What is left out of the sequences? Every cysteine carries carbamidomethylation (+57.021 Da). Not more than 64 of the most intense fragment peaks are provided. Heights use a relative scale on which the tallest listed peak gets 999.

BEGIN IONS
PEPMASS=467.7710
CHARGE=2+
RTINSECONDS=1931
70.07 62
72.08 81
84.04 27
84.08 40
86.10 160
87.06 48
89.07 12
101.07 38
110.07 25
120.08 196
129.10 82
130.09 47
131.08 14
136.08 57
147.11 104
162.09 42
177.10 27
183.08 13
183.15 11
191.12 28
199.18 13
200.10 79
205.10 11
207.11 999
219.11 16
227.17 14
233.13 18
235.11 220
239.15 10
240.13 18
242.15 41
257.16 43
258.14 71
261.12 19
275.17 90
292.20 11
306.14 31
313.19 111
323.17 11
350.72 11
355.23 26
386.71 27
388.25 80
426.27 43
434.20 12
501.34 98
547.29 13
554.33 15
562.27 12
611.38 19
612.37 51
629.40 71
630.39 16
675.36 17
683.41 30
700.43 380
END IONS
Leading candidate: SFAQLLQK
Estimated probability: 99%
Modified residues: none
Formula: C43H71N11O12
Error: -1.0 ppm
Bond coverage: 6 of 7
Observed mass: 933.527 Da
Order not shown by the fragments: S1-F2
Fragment assignments: 207.11 a2 | 700.43 y6 | 235.11 b2 | 120.08 Imm-F | 86.10 Imm-L/I | 313.19 internal AQL | 147.11 y1 | 501.34 y4 | 275.17 y2 | 129.10 y1-H2O | 388.25 y3 | 200.10 internal AQ | 629.40 y5 | 258.14 y2-NH3 | 612.37 y5-NH3 | 130.09 y1-NH3 | 426.27 internal AQLL | 257.16 y2-H2O | 242.15 internal QL | 84.08 Imm-K-NH3 | 101.07 Imm-Q | 306.14 b3 | 683.41 y6-NH3 | 191.12 internal FA-CO | 84.04 Imm-Q-NH3 | 355.23 internal QLL | 219.11 internal FA | 227.17 internal LL | 199.18 internal LL-CO | 547.29 b5 | 434.20 b4 | 350.72 y6++

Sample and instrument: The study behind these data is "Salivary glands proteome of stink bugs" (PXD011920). Conditions of this sample: material: salivary glands (mature females); extract: soluble protein, trypsin digest. Protein digestion was performed with trypsin. The mass spectrometer used for acquisition was Q Exactive Plus.